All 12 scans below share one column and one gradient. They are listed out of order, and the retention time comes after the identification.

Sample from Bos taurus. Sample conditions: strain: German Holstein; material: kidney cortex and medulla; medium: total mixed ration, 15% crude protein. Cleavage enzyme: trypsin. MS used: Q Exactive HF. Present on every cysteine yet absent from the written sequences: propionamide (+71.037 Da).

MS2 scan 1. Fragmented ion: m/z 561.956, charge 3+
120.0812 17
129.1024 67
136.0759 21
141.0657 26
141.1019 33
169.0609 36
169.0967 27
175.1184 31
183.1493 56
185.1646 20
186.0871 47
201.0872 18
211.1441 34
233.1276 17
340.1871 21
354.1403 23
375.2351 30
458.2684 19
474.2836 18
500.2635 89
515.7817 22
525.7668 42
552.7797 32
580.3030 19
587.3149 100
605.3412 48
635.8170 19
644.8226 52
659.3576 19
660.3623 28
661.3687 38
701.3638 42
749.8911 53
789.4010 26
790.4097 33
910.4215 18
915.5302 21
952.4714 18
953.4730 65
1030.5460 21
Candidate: ANPLEEN(+0.98)SLKPDSLR (99%)
Ions assigned: y1 175.12, y3 375.24, y5 587.31, y8 915.53, y8^2+ 458.27, y9 1030.55, y9^2+ 515.78, y10^2+ 580.30, y11^2+ 644.82, y12^2+ 701.36, y13^2+ 749.89, y13^3+ 500.26, b2 186.09, y11-18^2+ 635.82, b2-17 169.06, internal-PLE 340.19
RT: 46.0 min

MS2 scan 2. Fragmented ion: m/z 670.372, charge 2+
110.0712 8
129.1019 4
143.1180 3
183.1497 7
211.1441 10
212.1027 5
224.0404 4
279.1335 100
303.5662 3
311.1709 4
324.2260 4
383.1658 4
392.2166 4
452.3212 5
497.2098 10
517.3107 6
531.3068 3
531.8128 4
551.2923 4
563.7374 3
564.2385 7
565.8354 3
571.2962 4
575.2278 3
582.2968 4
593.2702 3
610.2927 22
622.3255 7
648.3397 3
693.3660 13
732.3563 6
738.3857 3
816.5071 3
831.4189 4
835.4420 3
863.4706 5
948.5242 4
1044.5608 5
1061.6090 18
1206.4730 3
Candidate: SGTHNIKPLLPY (99%)
Ions assigned: y2 279.13, y3 392.22, b4 383.17, b5 497.21, b6 610.29, b7 738.39, b8 835.44, b9 948.52, b10 1061.61, b10^2+ 531.31, b6-17 593.27, a6 582.30, internal-PL-28 183.15, internal-PL 211.14, internal-PLL 324.23, internal-IKPL 452.32, imm(H) 110.07, b10^2+ 13C 531.81
RT: 39.8 min

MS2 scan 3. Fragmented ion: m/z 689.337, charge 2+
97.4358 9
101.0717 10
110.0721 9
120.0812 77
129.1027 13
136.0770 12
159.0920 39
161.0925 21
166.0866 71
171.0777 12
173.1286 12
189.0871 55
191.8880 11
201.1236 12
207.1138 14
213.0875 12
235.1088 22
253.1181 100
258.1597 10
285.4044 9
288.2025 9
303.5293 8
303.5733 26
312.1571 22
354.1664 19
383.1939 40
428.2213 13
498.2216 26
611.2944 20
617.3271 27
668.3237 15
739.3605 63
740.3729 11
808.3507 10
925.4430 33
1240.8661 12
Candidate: DPVADLGAWVTSF (99%)
Ions assigned: y1 166.09, y2 253.12, y3 354.17, b2 213.09, b3 312.16, b4 383.19, b5 498.22, b7 668.32, b8 739.36, b9 925.44, y2-18 235.11, internal-TS-28 161.09, internal-TS-18 171.08, internal-VT-28 173.13, internal-TS 189.09, internal-VT 201.12, imm(F) 120.08, imm(W) 159.09
RT: 88.0 min

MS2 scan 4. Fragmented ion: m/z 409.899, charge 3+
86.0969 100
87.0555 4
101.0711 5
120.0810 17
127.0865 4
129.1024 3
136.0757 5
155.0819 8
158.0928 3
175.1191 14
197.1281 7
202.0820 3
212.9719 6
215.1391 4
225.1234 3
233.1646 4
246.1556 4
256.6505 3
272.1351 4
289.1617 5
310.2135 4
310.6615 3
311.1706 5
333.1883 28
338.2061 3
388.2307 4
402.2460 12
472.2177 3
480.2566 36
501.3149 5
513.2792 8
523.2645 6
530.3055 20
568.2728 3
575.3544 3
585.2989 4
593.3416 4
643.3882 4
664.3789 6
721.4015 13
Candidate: NSNVGLIQLNR (99%)
Ions assigned: y1 175.12, y2 289.16, y3 402.25, y4 530.31, y5 643.39, b2 202.08, b5 472.22, b6 585.30, y1-17 158.09, y2-17 272.14, y4-17 513.28, b6-17 568.27, a1 87.06, imm(L/I) 86.10, imm(Q) 101.07
RT: 46.1 min

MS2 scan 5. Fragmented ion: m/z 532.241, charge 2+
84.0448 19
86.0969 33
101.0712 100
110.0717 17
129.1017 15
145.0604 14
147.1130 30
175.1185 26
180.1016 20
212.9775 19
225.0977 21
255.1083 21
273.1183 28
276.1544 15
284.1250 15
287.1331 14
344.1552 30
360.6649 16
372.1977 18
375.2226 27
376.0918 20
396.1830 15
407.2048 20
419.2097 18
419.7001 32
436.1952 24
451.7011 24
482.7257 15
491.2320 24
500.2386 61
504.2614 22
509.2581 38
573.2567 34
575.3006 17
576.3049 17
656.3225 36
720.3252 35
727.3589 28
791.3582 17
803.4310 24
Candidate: GSQAFHNM(+15.99)R (99%)
Ions assigned: y1 175.12, y3 436.20, y4 573.26, y4^2+ 287.13, y5 720.33, y5^2+ 360.66, y6 791.36, y6^2+ 396.18, b2 145.06, b3 273.12, b4 344.16, y3-64 372.20, y4-64 509.26, y5-64 656.32, y6-64 727.36, y7-17^2+ 451.70, b3-18 255.11, precursor-64^2+ 500.24, imm(Q-17) 84.04, imm(Q) 101.07, imm(H) 110.07
RT: 20.2 min

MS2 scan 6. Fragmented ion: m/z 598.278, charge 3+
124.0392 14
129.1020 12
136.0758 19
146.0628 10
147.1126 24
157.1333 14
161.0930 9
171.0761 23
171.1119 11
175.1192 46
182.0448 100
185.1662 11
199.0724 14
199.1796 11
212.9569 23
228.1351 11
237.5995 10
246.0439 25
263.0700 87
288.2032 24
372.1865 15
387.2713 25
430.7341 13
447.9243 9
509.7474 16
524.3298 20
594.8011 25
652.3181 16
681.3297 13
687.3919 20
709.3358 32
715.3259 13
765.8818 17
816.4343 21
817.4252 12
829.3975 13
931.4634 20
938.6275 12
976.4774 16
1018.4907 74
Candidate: DM(+15.99)LGGN(+0.98)GISDEYHVIR (98%)
Ions assigned: y1 175.12, y2 288.20, y3 387.27, y4 524.33, y5 687.39, y6 816.43, y7 931.46, y8 1018.49, y8^2+ 509.75, y10^2+ 594.80, y11^2+ 652.32, y13^2+ 709.34, y14^2+ 765.88, b2 263.07, b2-64 199.07, internal-LG 171.11, internal-LGG 228.14, imm(Y) 136.08
RT: 53.4 min

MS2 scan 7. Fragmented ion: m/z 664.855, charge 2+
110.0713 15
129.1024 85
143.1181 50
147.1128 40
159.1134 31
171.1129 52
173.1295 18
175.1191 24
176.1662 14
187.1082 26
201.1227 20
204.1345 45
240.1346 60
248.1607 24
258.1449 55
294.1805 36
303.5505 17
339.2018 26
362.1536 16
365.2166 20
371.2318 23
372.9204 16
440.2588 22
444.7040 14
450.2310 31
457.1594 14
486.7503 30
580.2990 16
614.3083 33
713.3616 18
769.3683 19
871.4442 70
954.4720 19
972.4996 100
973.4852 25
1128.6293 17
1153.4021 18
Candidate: GLSVTGTVCHVGK (99%)
Ions assigned: y1 147.11, y2 204.13, y4 440.26, y5 614.31, y8 871.44, y9 972.50, y9^2+ 486.75, b2 171.11, b3 258.14, y1-18 129.10, y2-17 187.11, b3-18 240.13, b4-18 339.20, a2 143.12, internal-LS-28 173.13, internal-LS 201.12, imm(H) 110.07
RT: 35.0 min

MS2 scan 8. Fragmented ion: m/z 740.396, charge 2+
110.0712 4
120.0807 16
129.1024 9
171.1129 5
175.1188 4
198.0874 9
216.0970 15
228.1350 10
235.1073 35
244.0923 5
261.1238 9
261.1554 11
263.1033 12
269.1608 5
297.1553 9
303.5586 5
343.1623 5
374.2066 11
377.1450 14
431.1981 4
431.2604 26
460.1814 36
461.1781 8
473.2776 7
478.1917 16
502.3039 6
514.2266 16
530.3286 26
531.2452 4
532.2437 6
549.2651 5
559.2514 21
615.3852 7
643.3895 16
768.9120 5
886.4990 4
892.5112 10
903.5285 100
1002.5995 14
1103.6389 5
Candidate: N(+0.98)FNTVPYIVGINK (99%)
Ions assigned: y2 261.16, y4 431.26, y5 530.33, y8 903.53, y9 1002.60, y10 1103.64, b2 263.10, b3 377.15, b4 478.19, y1-18 129.10, y8-17 886.50, b4-18 460.18, b5-18 559.25, a2 235.11, internal-GI 171.11, internal-NT-18 198.09, internal-NT 216.10, internal-IN 228.14, internal-PY 261.12, internal-PYI 374.21, internal-VPYI 473.28, imm(F) 120.08
RT: 76.1 min

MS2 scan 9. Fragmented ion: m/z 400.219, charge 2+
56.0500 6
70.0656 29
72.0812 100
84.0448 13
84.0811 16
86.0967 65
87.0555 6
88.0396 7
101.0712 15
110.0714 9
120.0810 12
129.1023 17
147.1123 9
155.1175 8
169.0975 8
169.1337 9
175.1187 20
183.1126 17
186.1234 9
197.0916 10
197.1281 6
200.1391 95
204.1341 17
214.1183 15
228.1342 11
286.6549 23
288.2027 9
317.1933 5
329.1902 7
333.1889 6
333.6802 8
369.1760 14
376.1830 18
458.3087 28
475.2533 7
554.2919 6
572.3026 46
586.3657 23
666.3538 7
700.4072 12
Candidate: NLPVGDGK (99%)
Ions assigned: y1 147.11, y2 204.13, y4 376.18, y5 475.25, y6 572.30, y6^2+ 286.65, b2 228.13, y1-18 129.10, y2-18 186.12, y6-18 554.29, a1 87.06, a2 200.14, internal-PV-28 169.13, internal-PV 197.13, internal-PVGD 369.18, imm(P) 70.07, imm(V) 72.08, imm(K-17) 84.08, imm(L/I) 86.10, imm(D) 88.04
RT: 21.5 min

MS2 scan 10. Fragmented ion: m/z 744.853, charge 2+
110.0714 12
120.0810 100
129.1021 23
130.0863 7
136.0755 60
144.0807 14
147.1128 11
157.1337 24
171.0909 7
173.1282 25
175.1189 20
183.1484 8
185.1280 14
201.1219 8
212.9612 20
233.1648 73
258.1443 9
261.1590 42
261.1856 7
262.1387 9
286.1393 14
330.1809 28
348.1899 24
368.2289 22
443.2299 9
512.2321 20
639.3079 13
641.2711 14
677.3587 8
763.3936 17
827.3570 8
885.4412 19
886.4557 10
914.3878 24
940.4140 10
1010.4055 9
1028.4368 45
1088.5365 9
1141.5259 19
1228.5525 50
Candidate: LFSINSWESYDK (99%)
Ions assigned: y1 147.11, y2 262.14, y4 512.23, y5 641.27, y6 827.36, y7 914.39, y8 1028.44, y9 1141.53, y10 1228.55, b2 261.16, b3 348.19, y1-18 129.10, y1-17 130.09, y8-18 1010.41, b3-18 330.18, a2 233.16, internal-SI-28 173.13, internal-SI 201.12, imm(F) 120.08, imm(Y) 136.08
RT: 66.7 min

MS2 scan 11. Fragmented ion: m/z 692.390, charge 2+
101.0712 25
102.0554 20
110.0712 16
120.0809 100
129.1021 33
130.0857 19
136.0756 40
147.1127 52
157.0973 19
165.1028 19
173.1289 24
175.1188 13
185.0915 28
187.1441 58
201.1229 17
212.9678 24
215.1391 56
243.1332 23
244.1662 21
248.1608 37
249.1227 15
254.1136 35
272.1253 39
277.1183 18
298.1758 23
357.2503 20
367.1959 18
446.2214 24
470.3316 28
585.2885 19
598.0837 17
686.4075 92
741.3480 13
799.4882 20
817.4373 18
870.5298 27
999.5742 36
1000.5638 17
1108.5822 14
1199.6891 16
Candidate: PSSIEAIPSIIEK (99%)
Ions assigned: y1 147.11, y6 686.41, y7 799.49, y8 870.53, y9 999.57, y11 1199.69, b2 185.09, b3 272.13, b6 585.29, y1-18 129.10, y1-17 130.09, b3-18 254.11, b4-18 367.20, a2 157.10, internal-IPS 298.18, imm(E) 102.06
RT: 61.1 min

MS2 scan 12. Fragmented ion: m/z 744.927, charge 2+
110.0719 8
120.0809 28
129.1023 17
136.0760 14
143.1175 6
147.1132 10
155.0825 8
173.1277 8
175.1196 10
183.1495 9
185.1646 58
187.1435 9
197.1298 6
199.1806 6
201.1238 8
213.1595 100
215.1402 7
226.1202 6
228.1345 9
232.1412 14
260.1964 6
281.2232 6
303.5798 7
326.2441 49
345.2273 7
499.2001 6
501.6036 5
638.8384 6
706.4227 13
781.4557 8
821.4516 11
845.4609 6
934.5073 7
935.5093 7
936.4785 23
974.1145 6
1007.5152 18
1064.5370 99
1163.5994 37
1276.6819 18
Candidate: VLLVGADDFTLLGR (99%)
Ions assigned: y1 175.12, y2 232.14, y3 345.23, y6 706.42, y7 821.45, y8 936.48, y9 1007.52, y10 1064.54, y11 1163.60, y12 1276.68, y12^2+ 638.84, b2 213.16, b3 326.24, a2 185.16, internal-TL-28 187.14, internal-TL-18 197.13, internal-TL 215.14, internal-VGA 228.13, imm(F) 120.08
RT: 81.0 min